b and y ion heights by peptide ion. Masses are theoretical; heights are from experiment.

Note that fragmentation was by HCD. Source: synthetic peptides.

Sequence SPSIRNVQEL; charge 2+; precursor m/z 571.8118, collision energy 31
132.102 32 y1
185.092 41 b2
261.145 9 y2
272.124 11 b3
328.180 4 b6^2
377.714 16 b7^2
441.743 24 b8^2
506.265 16 b9^2
528.296 12 y9^2
541.309 10 b5
655.352 22 b6
754.421 61 b7
758.416 27 y6
871.500 11 y7
882.479 100 b8
958.532 65 y8
1011.522 36 b9
1055.584 4 y9

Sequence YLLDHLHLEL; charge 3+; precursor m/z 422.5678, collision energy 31
132.102 100 y1
277.155 40 b2
381.219 12 y6^2
438.732 12 y7^2
446.737 28 b7^2
495.274 29 y8^2
511.287 29 y4
642.325 20 b5
755.409 29 b6
876.457 32 y7
892.468 29 b7
989.541 16 y8

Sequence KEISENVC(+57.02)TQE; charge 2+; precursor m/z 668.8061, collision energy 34
148.060 38 y1
258.145 16 b2
276.119 43 y2
351.177 11 b6^2
371.229 48 b3
377.167 26 y3
400.711 15 b7^2
458.261 11 b4
531.250 4 b9^2
537.197 17 y4
587.304 28 b5
701.346 91 b6
800.415 100 b7
960.445 38 b8
1061.493 20 b9
1189.552 5 b10

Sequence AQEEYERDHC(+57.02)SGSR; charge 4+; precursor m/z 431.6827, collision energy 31
175.119 14 y1
200.103 27 b2
262.151 4 y2
283.621 16 y5^2
319.172 29 y3
325.479 3 y8^3
352.151 17 y6^2
368.493 4 y9^3
406.204 90 y4
409.664 10 y7^2
422.848 23 y10^3
465.862 18 y11^3
487.715 27 y8^2
508.876 33 y12^3
552.236 47 y9^2
566.235 81 y5
633.768 100 y10^2
698.289 48 y11^2
703.294 17 y6
762.810 10 y12^2
818.321 7 y7

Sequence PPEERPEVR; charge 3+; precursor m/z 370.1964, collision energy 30
175.119 14 y1
274.187 15 y2
328.696 3 y5^2
393.217 19 y6^2
457.738 12 y7^2
500.283 7 y4
506.265 100 y8^2

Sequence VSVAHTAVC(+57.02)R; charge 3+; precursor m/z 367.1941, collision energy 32
175.119 21 y1
187.108 32 b2
335.150 6 y2
372.185 53 y6^2
407.703 31 y7^2
434.218 13 y3
457.237 9 y8^2
500.753 37 y9^2
505.255 45 y4
606.303 100 y5
666.357 3 b7
743.362 30 y6
814.399 29 y7

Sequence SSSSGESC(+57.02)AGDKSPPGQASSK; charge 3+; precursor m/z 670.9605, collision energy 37
175.071 45 b2
234.145 17 y2
321.177 21 y3
392.214 14 y4
674.347 42 y7
738.841 22 y15^2
771.400 100 y8
803.362 13 y16^2
831.873 34 y17^2
858.432 30 y9
875.389 26 y18^2
918.905 25 y19^2
1158.575 22 y12

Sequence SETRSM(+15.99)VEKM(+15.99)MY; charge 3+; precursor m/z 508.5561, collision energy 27
182.081 22 y1
217.082 25 b2
237.619 1 b4^2
313.122 3 y2
354.653 3 b6^2
460.157 3 y3
474.231 1 b4
532.756 2 b9^2
561.263 2 b5
588.252 5 y4
603.769 4 y9^2
606.273 8 b10^2
654.293 100 y10^2
671.794 14 b11^2
708.298 5 b6
717.295 7 y5
718.815 13 y11^2
807.367 3 b7
816.363 5 y6
936.409 4 b8
1064.504 8 b9

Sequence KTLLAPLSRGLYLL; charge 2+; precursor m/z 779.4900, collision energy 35
132.102 1 y1
230.150 9 b2
245.186 3 y2
343.234 8 b3
369.250 2 b7^2
408.249 1 y3
456.318 7 b4
516.316 2 y9^2
519.327 1 b10^2
527.355 15 b5
575.869 3 b11^2
657.401 6 b12^2
713.943 4 b13^2
734.456 1 y6
737.492 1 b7
821.488 4 y7
934.572 3 y8
980.625 1 b9
1031.625 100 y9
1037.647 1 b10
1102.662 52 y10
1150.731 2 b11
1215.746 24 y11
1313.794 2 b12
1328.830 16 y12
1429.878 9 y13

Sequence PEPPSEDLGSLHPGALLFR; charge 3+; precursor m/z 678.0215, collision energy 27
175.119 3 y1
227.103 45 b2
324.155 5 b3
387.237 17 y7^2
455.767 5 y8^2
548.355 2 y4
584.335 4 y11^2
630.299 4 b12^2
640.877 6 y12^2
676.414 2 y6
698.391 4 y13^2
773.467 39 y7
806.428 10 y15^2
854.954 31 y16^2
903.481 100 y17^2
910.526 3 y8
968.002 3 y18^2

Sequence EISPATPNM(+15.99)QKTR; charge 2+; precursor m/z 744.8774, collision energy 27
175.119 2 y1
243.134 7 b2
276.167 3 y2
330.166 6 b3
445.729 8 y7^2
496.253 12 y8^2
498.256 2 b5
580.298 100 y10^2
599.304 6 b6
623.814 74 y11^2
680.356 4 y12^2
890.451 53 y7
991.499 11 y8
1062.536 4 y9
1159.589 20 y10
1246.621 9 y11

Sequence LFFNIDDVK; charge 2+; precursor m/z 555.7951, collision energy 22
147.113 3 y1
246.181 8 y2
261.160 48 b2
361.208 2 y3
408.228 4 b3
425.719 8 y7^2
476.235 8 y4
499.253 7 y8^2
522.271 3 b4
589.319 6 y5
635.355 2 b5
703.362 18 y6
750.382 1 b6
850.430 100 y7
865.409 4 b7
964.477 1 b8
997.499 12 y8

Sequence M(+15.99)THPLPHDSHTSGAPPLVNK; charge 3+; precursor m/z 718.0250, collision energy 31
147.113 28 y1
261.156 56 y2
360.224 25 y3
386.149 33 b3
585.261 12 b10^2
596.286 26 b5
604.325 9 y12^2
667.414 72 y6
707.812 10 b13^2
743.331 100 b14^2
778.894 48 y15^2
791.857 24 b15^2
830.398 7 b7
882.504 28 y9
883.963 68 y17^2
896.925 47 b17^2
945.425 17 b8
946.460 8 b18^2
983.552 27 y10
1003.481 9 b19^2
1485.654 30 b14

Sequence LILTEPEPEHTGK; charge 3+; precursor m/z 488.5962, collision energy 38
147.113 34 y1
204.134 7 y2
227.175 42 b2
305.182 19 y3
334.672 13 y6^2
442.241 29 y4
447.719 27 y8^2
571.283 8 y5
668.336 100 y6
894.432 49 y8
1124.522 6 y10